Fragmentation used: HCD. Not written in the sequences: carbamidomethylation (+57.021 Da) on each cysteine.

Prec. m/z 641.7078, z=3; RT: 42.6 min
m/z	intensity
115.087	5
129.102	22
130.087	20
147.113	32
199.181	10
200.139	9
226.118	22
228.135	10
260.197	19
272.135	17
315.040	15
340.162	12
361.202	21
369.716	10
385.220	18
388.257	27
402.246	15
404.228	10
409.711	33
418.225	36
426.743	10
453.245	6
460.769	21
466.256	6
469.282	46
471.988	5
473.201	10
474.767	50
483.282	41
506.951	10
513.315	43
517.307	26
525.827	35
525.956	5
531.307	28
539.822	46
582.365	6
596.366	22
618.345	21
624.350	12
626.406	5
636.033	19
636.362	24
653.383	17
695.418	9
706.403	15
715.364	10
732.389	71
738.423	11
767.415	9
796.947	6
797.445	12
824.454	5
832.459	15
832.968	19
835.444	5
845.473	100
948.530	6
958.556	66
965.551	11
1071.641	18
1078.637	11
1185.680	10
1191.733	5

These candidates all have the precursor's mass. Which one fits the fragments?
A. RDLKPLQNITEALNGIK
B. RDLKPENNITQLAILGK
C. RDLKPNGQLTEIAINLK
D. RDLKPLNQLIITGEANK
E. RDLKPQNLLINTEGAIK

RDLKPQNLLINTEGAIK, labeled E. Matched b and y ions by option: 12 for A, 4 for B, 6 for C, 13 for D and 24 for E.

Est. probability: 0.99
Identified fragments:
y1 147.113
y2 260.197
y4 388.257
y6 618.345
y7 732.389
y8 845.473
y9 958.556
y10 1071.641
y11 1185.680
b2 272.135
b3 385.220
b4 513.315
b6 738.423
b6(2+) 369.716
b7(2+) 426.743
b8 965.551
b8(2+) 483.282
b9 1078.637
b9(2+) 539.822
b10 1191.733
b10(2+) 596.366
b11(2+) 653.383
b14(2+) 796.947
b15(2+) 832.459
y1-H2O 129.102
y1-NH3 130.087
y7-NH3 715.364
b6-NH3(2+) 361.202
b7-NH3 835.444
b7-NH3(2+) 418.225
b8-NH3 948.530
b8-NH3(2+) 474.767
b9-NH3(2+) 531.307
p-NH3(3+) 636.033
int. NL-CO 200.139
int. PQ 226.118
int. NL 228.135
int. PQN 340.162
int. PQNL 453.245
p-NH3(3+) iso1 636.362
b15(2+) iso1 832.968